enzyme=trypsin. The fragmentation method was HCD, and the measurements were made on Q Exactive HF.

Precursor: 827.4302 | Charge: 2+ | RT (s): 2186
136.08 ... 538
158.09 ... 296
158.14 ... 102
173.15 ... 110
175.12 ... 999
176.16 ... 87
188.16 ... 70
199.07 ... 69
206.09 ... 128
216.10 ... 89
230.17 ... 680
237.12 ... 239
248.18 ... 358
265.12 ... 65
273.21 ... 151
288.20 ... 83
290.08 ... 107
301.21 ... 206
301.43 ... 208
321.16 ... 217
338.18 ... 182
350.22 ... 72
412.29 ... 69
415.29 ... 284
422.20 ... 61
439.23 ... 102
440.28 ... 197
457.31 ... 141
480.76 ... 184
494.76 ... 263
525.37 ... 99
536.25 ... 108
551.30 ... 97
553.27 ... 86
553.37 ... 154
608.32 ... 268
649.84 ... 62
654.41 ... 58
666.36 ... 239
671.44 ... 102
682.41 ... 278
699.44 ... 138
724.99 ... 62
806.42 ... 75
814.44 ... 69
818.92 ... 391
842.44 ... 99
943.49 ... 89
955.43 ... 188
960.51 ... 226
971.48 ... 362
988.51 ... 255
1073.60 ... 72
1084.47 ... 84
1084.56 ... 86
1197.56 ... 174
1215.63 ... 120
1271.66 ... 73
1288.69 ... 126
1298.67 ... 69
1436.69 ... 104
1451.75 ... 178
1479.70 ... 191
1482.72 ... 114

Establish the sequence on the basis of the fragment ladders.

Precursor record: m/z 827.4302 | charge 2+ | neutral mass 1652.846 Da.

The y series goes from the C-terminus, and its starting value is water plus a proton (19.018):
y1 175.12: +156.10 = R
y2 338.18: +163.06 = Y
y3 439.23: +101.05 = T
y4 553.27: +114.04 = N
y5 666.36: +113.09 = L/I
y7 955.43: +289.07 = tentatively C(+57.02) + E, order unknown
y8 1084.47: +129.04 = E
y9 1197.56: +113.09 = L/I
Remaining mass between the last y ion and MH+: 456.29 = tentatively A + R, or L/I + N, or Q + V, after taking off the terminal +229.16, order unknown

The b ions, taken from the N-terminus, build up from a proton (1.007):
b1 301.21: +300.20 = A with the terminal +229.16
b2 457.31: +156.10 = R
b4 699.44: +242.13 = tentatively E + L/I, order unknown
b6 988.51: +289.07 = tentatively C(+57.02) + E, order unknown
b8 1215.63: +227.12 = tentatively A + R, or L/I + N, or Q + V, order unknown
From the final b ion to the full peptide (MH+, water subtracted): 420.21 = a gap that this step does not resolve

So far the sequence reads (+229.16)-ARLE<289.07>LNTYR, with masses in place of the unread parts. Leu and Ile weigh the same, so both are written L.

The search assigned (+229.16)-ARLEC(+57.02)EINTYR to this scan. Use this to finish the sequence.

289.07: C(+57.02)E, 289.073 by calculation
Whole peptide: calculated 1652.851 Da, measured 1652.846.

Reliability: 90%
Peak assignments:
175.12 y1
230.17 tag ion
136.08 imm. Y
818.92 parent-NH3(2+)
971.48 b6-NH3
158.09 y1-NH3
682.41 b4-NH3
608.32 b8(2+)
494.76 b6(2+)
988.51 b6
666.36 y5
237.12 internal TY-CO
960.51 a6
321.16 y2-NH3
301.21 b1
440.28 b2-NH3
955.43 y7
338.18 y2
1197.56 y9
553.37 b3-NH3
273.21 a1
457.31 b2
699.44 b4
1215.63 b8
536.25 y4-NH3
290.08 internal EC(+57.02)
671.44 a4
439.23 y3
842.44 b5-NH3
551.30 b7(2+)
216.10 internal NT
553.27 y4
1084.56 b7-NH3
1084.47 y8
1298.67 b9-H2O
265.12 internal TY
649.84 b9-H2O(2+)
422.20 y3-NH3